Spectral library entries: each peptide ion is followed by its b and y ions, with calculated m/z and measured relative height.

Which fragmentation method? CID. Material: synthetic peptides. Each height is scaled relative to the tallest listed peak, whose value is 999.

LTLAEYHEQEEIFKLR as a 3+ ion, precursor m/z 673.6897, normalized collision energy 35
* 1731.859	1 = b14
* 1603.764	1 = b13
* 1456.695	2 = b12
* 1343.611	9 = b11
* 1328.696	3 = y10
* 1214.569	9 = b10
* 1191.637	11 = y9
* 1085.526	22 = b9
* 1062.594	7 = y8
* 957.468	18 = b8
* 953.489	182 = y15^2+
* 934.536	49 = y7
* 922.975	15 = b15^2+
* 902.965	999 = y14^2+
* 866.433	16 = b14^2+
* 846.423	583 = y13^2+
* 828.425	18 = b7
* 810.904	274 = y12^2+
* 805.493	23 = y6
* 802.386	47 = b13^2+
* 746.383	238 = y11^2+
* 728.851	12 = b12^2+
* 691.366	9 = b6
* 676.450	6 = y5
* 664.852	300 = y10^2+
* 607.788	33 = b10^2+
* 596.322	34 = y9^2+
* 563.366	74 = y4
* 543.267	37 = b9^2+
* 531.801	27 = y8^2+
* 528.303	30 = b5
* 479.237	8 = b8^2+
* 416.298	30 = y3
* 403.250	43 = y6^2+
* 399.260	22 = b4
* 338.729	27 = y5^2+
* 328.223	11 = b3
* 288.203	9 = y2
* 282.187	11 = y4^2+
* 215.139	35 = b2
* 208.653	2 = y3^2+

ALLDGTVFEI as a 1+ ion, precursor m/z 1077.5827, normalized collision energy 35
* 946.488	999 = b9
* 893.461	290 = y8
* 817.445	427 = b8
* 780.377	152 = y7
* 670.377	617 = b7
* 665.350	79 = y6
* 608.329	28 = y5
* 571.309	232 = b6
* 507.281	38 = y4
* 413.239	66 = b4
* 408.213	106 = y3

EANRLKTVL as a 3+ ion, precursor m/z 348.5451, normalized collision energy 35
* 813.458	1 = b7
* 712.410	4 = b6
* 584.315	23 = b5
* 573.397	55 = y5
* 471.231	3 = b4
* 460.313	148 = y4
* 457.793	62 = y8^2+
* 456.767	109 = b8^2+
* 365.253	70 = y6^2+
* 356.709	31 = b6^2+
* 332.218	63 = y3
* 292.661	11 = b5^2+
* 287.202	12 = y5^2+
* 236.119	6 = b4^2+
* 231.170	18 = y2
* 201.087	107 = b2
* 132.102	999 = y1

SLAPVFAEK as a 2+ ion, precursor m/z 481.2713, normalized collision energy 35
* 874.503	2 = y8
* 815.430	15 = b8
* 761.419	999 = y7
* 690.382	887 = y6
* 686.387	5 = b7
* 615.350	8 = b6
* 593.329	11 = y5
* 494.261	13 = y4
* 468.282	13 = b5
* 437.755	7 = y8^2+
* 381.213	330 = y7^2+
* 369.213	4 = b4
* 347.193	9 = y3
* 345.695	89 = y6^2+
* 297.168	1 = y5^2+
* 276.155	4 = y2
* 272.160	334 = b3
* 201.123	437 = b2
* 147.113	3 = y1

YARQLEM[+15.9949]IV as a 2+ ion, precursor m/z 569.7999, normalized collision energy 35
* 1021.514	26 = b8
* 975.529	1 = y8
* 908.429	177 = b7
* 904.492	19 = y7
* 761.394	83 = b6
* 748.391	11 = y6
* 632.352	66 = b5
* 620.332	4 = y5
* 519.267	10 = b4
* 511.260	999 = b8^2+
* 507.248	27 = y4
* 488.268	27 = y8^2+
* 454.718	358 = b7^2+
* 391.209	35 = b3
* 381.201	10 = b6^2+
* 378.206	40 = y3
* 260.137	1 = b4^2+
* 235.108	9 = b2
* 231.170	48 = y2

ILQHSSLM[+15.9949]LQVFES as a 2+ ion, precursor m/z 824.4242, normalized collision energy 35
* 1542.798	2 = b13
* 1421.673	9 = y12
* 1413.756	76 = b12
* 1293.614	11 = y11
* 1266.688	427 = b11
* 1167.619	234 = b10
* 1156.555	5 = y10
* 1069.523	10 = y9
* 1039.560	151 = b9
* 982.491	27 = y8
* 926.476	80 = b8
* 869.407	37 = y7
* 779.441	144 = b7
* 771.903	999 = b13^2+
* 767.882	47 = y13^2+
* 722.372	81 = y6
* 711.340	60 = y12^2+
* 707.382	357 = b12^2+
* 666.357	28 = b6
* 647.311	21 = y11^2+
* 633.847	244 = b11^2+
* 609.288	67 = y5
* 584.313	99 = b10^2+
* 579.325	14 = b5
* 520.284	19 = b9^2+
* 492.293	14 = b4
* 481.229	34 = y4
* 463.742	19 = b8^2+
* 390.224	4 = b7^2+
* 382.161	73 = y3
* 355.234	3 = b3
* 235.092	8 = y2

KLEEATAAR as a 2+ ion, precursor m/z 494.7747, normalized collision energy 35
* 860.447	701 = y8
* 814.430	232 = b8
* 747.363	999 = y7
* 743.393	35 = b7
* 672.356	23 = b6
* 618.321	336 = y6
* 571.309	74 = b5
* 500.271	21 = b4
* 489.278	319 = y5
* 430.727	184 = y8^2+
* 418.241	160 = y4
* 374.185	96 = y7^2+
* 372.200	148 = b7^2+
* 371.229	98 = b3
* 317.193	77 = y3
* 286.158	38 = b5^2+
* 246.156	39 = y2
* 245.143	44 = y5^2+
* 242.186	97 = b2
* 175.119	154 = y1

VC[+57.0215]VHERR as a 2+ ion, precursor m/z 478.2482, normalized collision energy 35
* 856.421	10 = y6
* 781.377	318 = b6
* 696.390	55 = y5
* 625.276	999 = b5
* 597.322	191 = y4
* 496.234	113 = b4
* 460.263	498 = y3
* 428.714	138 = y6^2+
* 391.192	47 = b6^2+
* 359.175	43 = b3
* 348.699	146 = y5^2+
* 331.220	850 = y2
* 313.142	383 = b5^2+
* 299.164	65 = y4^2+
* 260.106	164 = b2
* 175.119	291 = y1

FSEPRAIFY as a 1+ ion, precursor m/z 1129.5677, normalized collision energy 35
* 982.499	10 = y8
* 948.494	122 = b8
* 895.467	12 = y7
* 801.425	31 = b7
* 766.425	999 = y6
* 688.341	17 = b6
* 669.372	7 = y5
* 617.304	48 = b5
* 513.271	3 = y4
* 461.203	3 = b4
* 442.234	1 = y3
* 364.150	1 = b3
* 329.150	2 = y2